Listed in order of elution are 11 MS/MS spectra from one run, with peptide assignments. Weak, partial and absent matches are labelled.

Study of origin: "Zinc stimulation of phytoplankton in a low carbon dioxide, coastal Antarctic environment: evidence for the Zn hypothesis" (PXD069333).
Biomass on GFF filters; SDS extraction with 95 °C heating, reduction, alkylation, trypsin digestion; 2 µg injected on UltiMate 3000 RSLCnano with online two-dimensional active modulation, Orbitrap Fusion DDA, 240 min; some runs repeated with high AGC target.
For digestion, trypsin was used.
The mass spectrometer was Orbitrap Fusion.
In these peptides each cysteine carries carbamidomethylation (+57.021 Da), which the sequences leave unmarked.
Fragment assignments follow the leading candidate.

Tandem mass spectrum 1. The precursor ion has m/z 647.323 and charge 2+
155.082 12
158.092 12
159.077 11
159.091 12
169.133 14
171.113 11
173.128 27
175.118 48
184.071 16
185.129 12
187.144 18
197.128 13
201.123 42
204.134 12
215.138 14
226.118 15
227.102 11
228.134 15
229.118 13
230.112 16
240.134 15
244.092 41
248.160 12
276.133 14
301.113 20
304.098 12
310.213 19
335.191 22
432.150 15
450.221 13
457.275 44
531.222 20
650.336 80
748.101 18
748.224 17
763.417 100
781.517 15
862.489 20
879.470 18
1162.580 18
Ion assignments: 248.160 y2, 335.191 y3, 450.221 y4, 650.336 y6, 763.417 y7, 862.489 y8, 1162.580 y11, 304.098 b3, 432.150 b4, 531.222 b5, 301.113 internal GDQ
Assignment: MGDQVLSIDSTK
Est. probability: 99%

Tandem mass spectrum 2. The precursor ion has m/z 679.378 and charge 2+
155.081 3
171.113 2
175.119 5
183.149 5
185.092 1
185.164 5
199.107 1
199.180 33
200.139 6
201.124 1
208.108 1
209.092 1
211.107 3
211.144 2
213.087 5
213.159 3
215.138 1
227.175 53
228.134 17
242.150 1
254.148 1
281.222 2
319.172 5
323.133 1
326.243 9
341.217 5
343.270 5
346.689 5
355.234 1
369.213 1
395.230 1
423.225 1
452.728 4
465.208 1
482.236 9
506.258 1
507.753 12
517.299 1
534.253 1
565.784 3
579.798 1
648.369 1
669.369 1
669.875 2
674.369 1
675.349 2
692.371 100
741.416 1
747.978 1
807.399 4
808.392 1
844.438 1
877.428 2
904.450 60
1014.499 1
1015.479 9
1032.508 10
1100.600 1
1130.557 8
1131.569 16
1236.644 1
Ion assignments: 175.119 y1, 319.172 y3, 482.236 y4, 692.371 y6, 346.689 y6^2, 807.399 y7, 904.450 y8, 452.728 y8^2, 1032.508 y9, 1131.569 y10, 227.175 b2, 326.243 b3, 465.208 y4-NH3, 675.349 y6-NH3, 1014.499 y9-H2O, 1015.479 y9-NH3, 507.753 y9-H2O^2, 648.369 b6-H2O, 199.180 a2, 183.149 internal PI-CO, 185.092 internal PD-CO, 185.164 internal LV-CO, 200.139 internal VQ-CO, 211.144 internal PI, 213.087 internal PD, 213.159 internal LV, 228.134 internal VQ, 341.217 internal LVQ, 423.225 internal PDPI
Assignment: ILVQPDPIYGSR
Est. probability: 99%

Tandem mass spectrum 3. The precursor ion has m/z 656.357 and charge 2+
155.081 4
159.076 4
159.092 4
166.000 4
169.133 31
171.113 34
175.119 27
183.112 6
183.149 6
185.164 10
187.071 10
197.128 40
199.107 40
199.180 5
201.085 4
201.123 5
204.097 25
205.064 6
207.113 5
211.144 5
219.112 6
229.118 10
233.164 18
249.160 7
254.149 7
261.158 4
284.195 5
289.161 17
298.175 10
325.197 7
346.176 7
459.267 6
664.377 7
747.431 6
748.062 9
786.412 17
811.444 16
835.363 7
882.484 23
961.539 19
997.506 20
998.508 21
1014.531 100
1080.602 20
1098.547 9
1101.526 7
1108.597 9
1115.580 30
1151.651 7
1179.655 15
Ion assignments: 204.097 y2, 1014.531 y9, 1115.580 y10, 197.128 b2, 298.175 b3, 961.539 b9, 1179.655 b11, 187.071 y2-NH3, 997.506 y9-NH3, 1098.547 y10-NH3, 169.133 a2, 1151.651 a11, 171.113 internal PT-CO, 199.107 internal PT, 219.112 internal FA, 233.164 internal LF-CO, 261.158 internal LF, 325.197 internal PAR, 664.377 internal PARPEL, 998.508 y9-NH3 13C
Assignment: VPTPARPELFAN
Est. probability: 90%

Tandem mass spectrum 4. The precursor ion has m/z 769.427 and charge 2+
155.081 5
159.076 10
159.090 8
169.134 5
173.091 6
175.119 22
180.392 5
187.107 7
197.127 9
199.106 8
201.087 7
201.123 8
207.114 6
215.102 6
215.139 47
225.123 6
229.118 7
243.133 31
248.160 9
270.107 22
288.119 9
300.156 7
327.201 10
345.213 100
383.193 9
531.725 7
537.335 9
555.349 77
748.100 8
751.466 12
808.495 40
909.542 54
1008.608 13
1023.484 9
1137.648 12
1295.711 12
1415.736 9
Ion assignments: 248.160 y2, 345.213 y3, 555.349 y5, 751.466 y7, 808.495 y8, 909.542 y9, 1008.608 y10, 1137.648 y11, 1295.711 y13, 243.133 b2, 300.156 b3, 327.201 y3-H2O, 537.335 y5-H2O, 225.123 b2-H2O, 383.193 b4-H2O, 215.139 a2, 155.081 internal GP, 159.076 internal GT, 169.134 internal PV-CO, 197.127 internal PV, 199.106 internal PT, 201.123 internal VT, 229.118 internal EV, 270.107 internal EGT-H2O, 288.119 internal EGT
Assignment: LEGTEVTGPVPLPTK
Est. probability: 99%

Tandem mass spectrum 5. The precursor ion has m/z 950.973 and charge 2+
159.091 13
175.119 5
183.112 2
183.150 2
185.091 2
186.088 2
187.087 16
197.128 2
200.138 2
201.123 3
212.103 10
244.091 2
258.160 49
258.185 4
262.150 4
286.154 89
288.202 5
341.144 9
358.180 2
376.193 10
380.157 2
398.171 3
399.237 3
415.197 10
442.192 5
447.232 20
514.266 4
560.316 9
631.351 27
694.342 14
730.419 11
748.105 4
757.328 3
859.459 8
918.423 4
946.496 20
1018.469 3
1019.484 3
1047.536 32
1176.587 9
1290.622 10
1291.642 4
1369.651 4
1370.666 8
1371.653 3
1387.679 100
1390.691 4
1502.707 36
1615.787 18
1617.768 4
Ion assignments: 175.119 y1, 262.150 y2, 376.193 y3, 447.232 y4, 1047.536 y10, 1176.587 y11, 1290.622 y12, 1387.679 y13, 694.342 y13^2, 1502.707 y14, 1615.787 y15, 286.154 b2, 399.237 b3, 514.266 b4, 358.180 y3-H2O, 1369.651 y13-H2O, 1370.666 y13-NH3, 258.160 a2, 186.088 internal AN, 212.103 internal PN, 415.197 internal WID, 159.091 imm. W
Assignment: VWIDPNEIADVAMANSR
Est. probability: 90%

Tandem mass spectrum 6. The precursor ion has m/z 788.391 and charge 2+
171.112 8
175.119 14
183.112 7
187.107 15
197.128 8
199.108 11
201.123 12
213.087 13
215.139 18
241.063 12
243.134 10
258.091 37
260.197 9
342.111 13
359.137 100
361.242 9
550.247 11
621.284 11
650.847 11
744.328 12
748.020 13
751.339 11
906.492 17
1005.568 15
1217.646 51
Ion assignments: 260.197 y2, 361.242 y3, 906.492 y8, 1005.568 y9, 1217.646 y11, 258.091 b2, 359.137 b3, 650.847 y12-H2O^2, 171.112 internal PT-CO, 187.107 internal VS, 197.128 internal LT-H2O, 199.108 internal PT, 213.087 internal PD, 215.139 internal LT
Assignment: CPTPDVSMVDLTIK
Est. probability: 90%

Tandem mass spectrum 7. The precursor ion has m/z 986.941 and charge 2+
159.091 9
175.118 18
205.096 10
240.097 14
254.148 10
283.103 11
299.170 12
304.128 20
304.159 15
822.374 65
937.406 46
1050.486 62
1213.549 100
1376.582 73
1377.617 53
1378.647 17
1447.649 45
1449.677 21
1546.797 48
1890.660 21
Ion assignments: 175.118 y1, 304.159 y2, 822.374 y6, 937.406 y7, 1050.486 y8, 1213.549 y9, 1447.649 y11, 304.128 b3-H2O, 205.096 internal FG
Assignment: SSFGFAYYLDTCKEER
Est. probability: 90%

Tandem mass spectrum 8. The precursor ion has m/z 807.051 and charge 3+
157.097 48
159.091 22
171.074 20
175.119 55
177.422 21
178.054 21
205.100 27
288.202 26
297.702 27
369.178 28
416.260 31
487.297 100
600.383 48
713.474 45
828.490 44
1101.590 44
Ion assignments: 175.119 y1, 288.202 y2, 416.260 y3, 487.297 y4, 600.383 y5, 713.474 y6, 828.490 y7, 1101.590 y10, 205.100 a2
Assignment: TMPM(ox)HIADNAGYDSADLIAQLR
Est. probability: 60%
Next best: TM(ox)PMHIADNAGYDSADLIAQLR (confidence 25%)
Localization is not certain.

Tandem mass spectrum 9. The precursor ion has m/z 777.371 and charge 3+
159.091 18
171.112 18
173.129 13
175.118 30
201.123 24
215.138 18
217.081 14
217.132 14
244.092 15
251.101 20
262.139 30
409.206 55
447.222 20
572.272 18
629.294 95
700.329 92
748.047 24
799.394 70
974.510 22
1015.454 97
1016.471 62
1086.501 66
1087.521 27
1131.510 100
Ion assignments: 262.139 y2, 409.206 y3, 572.272 y4, 629.294 y5, 700.329 y6, 799.394 y7, 1015.454 y9, 1086.501 y10, 1131.510 b11, 171.112 internal GL, 173.129 internal LS-CO, 201.123 internal LS, 217.081 internal SE
Assignment: KLSTPQGDCSGLASEVAGYFDK
Est. probability: 90%

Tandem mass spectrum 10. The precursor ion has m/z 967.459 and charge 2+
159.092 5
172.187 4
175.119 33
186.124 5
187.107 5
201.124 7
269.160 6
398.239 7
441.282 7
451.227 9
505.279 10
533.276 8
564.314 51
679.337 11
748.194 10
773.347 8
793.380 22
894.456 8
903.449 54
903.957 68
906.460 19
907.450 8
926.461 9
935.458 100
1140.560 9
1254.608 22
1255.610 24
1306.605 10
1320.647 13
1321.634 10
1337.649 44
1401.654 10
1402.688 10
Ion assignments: 175.119 y1, 451.227 y3, 564.314 y4, 679.337 y5, 793.380 y6, 906.460 y7, 1140.560 y9, 1254.608 y10, 1401.654 y11, 186.124 b2, 533.276 b5, 1337.649 y11-CH4SO, 269.160 b3-CH4SO, 1306.605 b12-CH4SO, 505.279 a5, 935.458 precursor-CH4SO^2, 1255.610 y10 13C
Assignment: KGM(ox)SIM(ox)NSFINDIFER
Est. probability: 99%

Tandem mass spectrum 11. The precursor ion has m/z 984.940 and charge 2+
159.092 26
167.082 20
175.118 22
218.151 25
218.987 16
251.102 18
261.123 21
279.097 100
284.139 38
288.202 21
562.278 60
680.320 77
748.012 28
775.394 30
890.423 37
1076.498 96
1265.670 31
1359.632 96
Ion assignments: 218.151 y2, 562.278 y5, 775.394 y7, 890.423 y8, 1076.498 y9, 1359.632 y11, 680.320 y11^2, 279.097 b2, 251.102 a2, 284.139 internal PW, 159.092 imm. W
Assignment: YDFPSPWWDNVSQEAK
Est. probability: 90%